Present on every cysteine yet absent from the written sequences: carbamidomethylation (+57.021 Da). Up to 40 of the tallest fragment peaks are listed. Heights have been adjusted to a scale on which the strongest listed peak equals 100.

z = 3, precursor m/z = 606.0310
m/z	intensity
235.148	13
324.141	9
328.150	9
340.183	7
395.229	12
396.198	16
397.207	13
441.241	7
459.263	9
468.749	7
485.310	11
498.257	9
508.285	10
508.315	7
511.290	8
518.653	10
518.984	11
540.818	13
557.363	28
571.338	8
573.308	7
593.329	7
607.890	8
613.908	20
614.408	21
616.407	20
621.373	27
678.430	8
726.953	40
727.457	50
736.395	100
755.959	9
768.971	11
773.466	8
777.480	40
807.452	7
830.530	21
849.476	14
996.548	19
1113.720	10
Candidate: YVTPEIGLLTLKDIIK
Confidence: strong, 90%
PTMs: none | Calculated mass: 1815.0757 Da | Mass error: -2.5 ppm | Matched intensity: 49% | Cleavages seen: 7 of 15 | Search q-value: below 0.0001 | Measured neutral mass: 1815.071 Da | Order not shown by the fragments: Y1-V2, G7-L9, T10-L11, K12-K16
Peak identities:
* 235.148 = a2
* 328.150 = int(TPE)
* 397.207 = int(PEIG)
* 518.653 = y14³⁺
* 518.984 = y14³⁺ isotope
* 557.363 = y10²⁺
* 613.908 = y11²⁺
* 614.408 = y11²⁺ isotope
* 616.407 = y5
* 678.430 = y12²⁺
* 726.953 = y13²⁺
* 727.457 = y13²⁺ isotope
* 768.971 = y14-NH3²⁺
* 777.480 = y14²⁺
* 830.530 = y7
* 1113.720 = y10
Probably co-isolated: DVFIDLLGYR (2+, m/z 605.83): y4 508.285, y5 621.373, y6 736.395, y7 849.476, y8 996.548

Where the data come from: The sample analysed here came from Flavobacterium sp. F52. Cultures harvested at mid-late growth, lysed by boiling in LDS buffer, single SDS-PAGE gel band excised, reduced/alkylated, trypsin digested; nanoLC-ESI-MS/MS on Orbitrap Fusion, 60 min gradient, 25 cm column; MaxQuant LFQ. Sample details: strain: DSM2064 (UW101); material: whole cells; medium: minimal A medium with glucose. Cleavage enzyme: trypsin. Tandem mass spectra were obtained on Orbitrap Fusion.